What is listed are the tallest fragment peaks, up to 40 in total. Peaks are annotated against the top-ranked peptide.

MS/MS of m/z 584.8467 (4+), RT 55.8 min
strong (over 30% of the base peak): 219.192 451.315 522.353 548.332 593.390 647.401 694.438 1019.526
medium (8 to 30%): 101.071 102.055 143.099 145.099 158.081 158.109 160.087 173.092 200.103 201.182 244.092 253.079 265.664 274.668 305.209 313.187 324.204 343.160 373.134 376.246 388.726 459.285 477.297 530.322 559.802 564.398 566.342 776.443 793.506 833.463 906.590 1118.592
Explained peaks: 451.315 y1; 522.353 y2; 593.390 y3; 694.438 y4; 793.506 y5; 906.590 y6; 376.246 b1; 477.297 b2; 548.332 b3; 647.401 b4; 776.443 b5; 833.463 b6; 1019.526 b8; 1118.592 b9; 459.285 b2-H2O; 530.322 b3-H2O; 173.092 int(TA); 200.103 int(AQ); 244.092 int(GAD); 313.187 int(IAQ); 343.160 int(GADV); 373.134 int(EGAD); 101.071 imm(Q); 102.055 imm(E); 305.209 tag ion
Proposed peptide: (itraq8)-ATAVEGADVIAQLVTAAK(itraq8)
P(correct): 99%
Elemental formula: C89[13C]14H178N26[15N]2O32
Monoisotopic mass: 2335.3572 Da
Error: +0.2 ppm
Backbone bonds with an ion: 14 of 17
Neutral mass: 2335.358 Da

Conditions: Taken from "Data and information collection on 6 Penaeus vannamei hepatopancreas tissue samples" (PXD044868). The sample material stems from Penaeus vannamei. Sample conditions: material: hepatopancreas; treatment: white spot syndrome virus infection; time: 12 h post infection. Digestion enzyme: trypsin. Note that the instrument was Q Exactive HF.